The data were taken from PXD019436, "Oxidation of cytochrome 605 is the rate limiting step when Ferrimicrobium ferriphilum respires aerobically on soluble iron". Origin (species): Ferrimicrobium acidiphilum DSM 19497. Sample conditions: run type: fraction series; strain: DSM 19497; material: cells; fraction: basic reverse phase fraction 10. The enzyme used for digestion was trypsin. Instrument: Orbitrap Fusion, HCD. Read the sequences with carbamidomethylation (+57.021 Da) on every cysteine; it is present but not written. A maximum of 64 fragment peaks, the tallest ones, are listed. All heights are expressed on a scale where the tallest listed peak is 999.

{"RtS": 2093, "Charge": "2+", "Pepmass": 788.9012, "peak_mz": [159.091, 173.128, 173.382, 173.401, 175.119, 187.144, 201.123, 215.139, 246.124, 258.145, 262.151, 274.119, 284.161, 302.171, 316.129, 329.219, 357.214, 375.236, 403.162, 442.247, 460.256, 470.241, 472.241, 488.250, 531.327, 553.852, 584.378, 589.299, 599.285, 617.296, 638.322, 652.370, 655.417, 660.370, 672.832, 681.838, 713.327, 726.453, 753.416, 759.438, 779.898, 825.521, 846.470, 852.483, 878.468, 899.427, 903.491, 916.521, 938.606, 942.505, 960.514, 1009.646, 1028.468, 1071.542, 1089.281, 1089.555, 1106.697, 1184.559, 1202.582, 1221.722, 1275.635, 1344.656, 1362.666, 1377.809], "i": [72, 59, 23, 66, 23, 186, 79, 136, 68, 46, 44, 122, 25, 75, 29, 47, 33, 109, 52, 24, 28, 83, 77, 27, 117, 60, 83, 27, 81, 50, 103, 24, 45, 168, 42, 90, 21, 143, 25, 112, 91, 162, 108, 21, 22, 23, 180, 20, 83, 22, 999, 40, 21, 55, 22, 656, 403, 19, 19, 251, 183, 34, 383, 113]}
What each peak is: W immonium at 159.091 | y1 at 175.119 | a2 at 187.144 | b2 at 215.139 | internal SW-CO at 246.124 | y2 at 262.151 | internal SW at 274.119 | b3-H2O at 284.161 | b3 at 302.171 | internal WE at 316.129 | y3 at 375.236 | internal SWE at 403.162 | a4 at 460.256 | b4-H2O at 470.241 | b4 at 488.250 | y5 at 531.327 | a5 at 589.299 | b5-H2O at 599.285 | b5 at 617.296 | y12 2+ at 638.322 | y6 at 660.370 | y13-H2O 2+ at 672.832 | y13 2+ at 681.838 | b7-H2O at 713.327 | y7 at 759.438 | p-H2O 2+ at 779.898 | y8 at 846.470 | b9-H2O at 899.427 | y9 at 903.491 | y10-H2O at 942.505 | y10 at 960.514 | b10-H2O at 1028.468 | y11-H2O at 1071.542 | y11 at 1089.555 | b12-H2O at 1184.559 | b12 at 1202.582 | y12 at 1275.635 | y13-H2O at 1344.656 | y13 at 1362.666
Peptide candidates:
- TLSWEGGSVEGVLSR (prob. 99%)
Formula: C68H109N19O24; Theoretical neutral mass: 1575.7893 Da; Matched intensity: 70%; Cleavages seen: 12 of 14; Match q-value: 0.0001; Neutral mass: 1575.788 Da; Order taken from the database: T1-L2, G11-V12
Apparently also in the isolation window: TVGVDPALVAAPQVIK/2 at m/z 789.47, with b2 at 201.123 | b3 at 258.145 | b4 at 357.214 | b5 at 472.241 | y5 at 584.378 | y6 at 655.417 | y7 at 726.453 | b8 at 753.416 | y8 at 825.521 | b9 at 852.483 | y9 at 938.606 | y10 at 1009.646 | y11 at 1106.697 | y12 at 1221.722 | y14 at 1377.809